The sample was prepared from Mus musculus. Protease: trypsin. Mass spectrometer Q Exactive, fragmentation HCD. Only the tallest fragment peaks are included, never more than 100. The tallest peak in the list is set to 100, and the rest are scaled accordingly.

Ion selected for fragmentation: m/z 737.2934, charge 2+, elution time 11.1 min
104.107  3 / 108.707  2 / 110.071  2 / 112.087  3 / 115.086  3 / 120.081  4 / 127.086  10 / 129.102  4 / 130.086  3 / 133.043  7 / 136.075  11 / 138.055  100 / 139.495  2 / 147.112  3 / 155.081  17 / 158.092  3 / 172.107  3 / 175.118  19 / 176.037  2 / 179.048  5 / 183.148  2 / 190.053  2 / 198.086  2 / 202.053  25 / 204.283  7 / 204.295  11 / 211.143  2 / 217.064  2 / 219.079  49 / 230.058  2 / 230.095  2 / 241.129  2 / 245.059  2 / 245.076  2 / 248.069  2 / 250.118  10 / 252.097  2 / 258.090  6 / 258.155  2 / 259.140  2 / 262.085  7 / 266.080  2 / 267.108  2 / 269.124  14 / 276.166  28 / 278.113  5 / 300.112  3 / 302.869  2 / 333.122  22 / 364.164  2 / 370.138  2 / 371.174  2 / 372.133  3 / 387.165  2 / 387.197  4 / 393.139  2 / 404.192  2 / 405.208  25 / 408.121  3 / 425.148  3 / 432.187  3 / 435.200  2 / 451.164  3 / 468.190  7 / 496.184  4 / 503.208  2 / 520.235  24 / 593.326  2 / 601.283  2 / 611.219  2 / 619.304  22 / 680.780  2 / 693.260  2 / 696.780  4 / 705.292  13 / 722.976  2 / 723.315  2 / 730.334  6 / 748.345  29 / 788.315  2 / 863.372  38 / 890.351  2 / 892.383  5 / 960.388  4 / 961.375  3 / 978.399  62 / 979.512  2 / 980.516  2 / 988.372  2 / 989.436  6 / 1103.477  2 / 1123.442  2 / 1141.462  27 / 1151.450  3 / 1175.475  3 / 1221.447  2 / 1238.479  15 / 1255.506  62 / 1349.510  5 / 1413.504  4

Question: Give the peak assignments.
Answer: 112.087 -> immonium R-NH3 | 136.075 -> immonium Y | 155.081 -> b2-CH4SO | 158.092 -> y1-NH3 | 175.118 -> y1 | 219.079 -> b2 | 245.076 -> internal DE | 250.118 -> internal NY-CO | 258.155 -> y2-H2O | 259.140 -> y2-NH3 | 262.085 -> internal M(ox)N | 269.124 -> b3-CH4SO | 276.166 -> y2 | 278.113 -> internal NY | 333.122 -> b3 | 387.197 -> y3-H2O | 393.139 -> internal NYD | 405.208 -> y3 | 425.148 -> internal M(ox)NY | 432.187 -> y7 2+ | 468.190 -> a4 | 496.184 -> b4 | 503.208 -> y4-NH3 | 520.235 -> y4 | 619.304 -> y5 | 693.260 -> y11-NH3 2+ | 705.292 -> parent-CH4SO 2+ | 730.334 -> y6-H2O | 748.345 -> y6 | 863.372 -> y7 | 890.351 -> b8-CH4SO | 960.388 -> y8-H2O | 961.375 -> y8-NH3 | 978.399 -> y8 | 1123.442 -> y9-H2O | 1141.462 -> y9 | 1238.479 -> y10-NH3 | 1255.506 -> y10

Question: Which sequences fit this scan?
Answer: AM(ox)NYDDEVDETR [99%]

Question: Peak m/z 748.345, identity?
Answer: That peak, m/z 748.345, is y6: the last 6 residues (EVDETR), charge 1+.

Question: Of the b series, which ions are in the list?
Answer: b2, b3 and b4.

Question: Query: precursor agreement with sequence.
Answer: The error is -0.2 ppm, given a calculated m/z of 737.2936.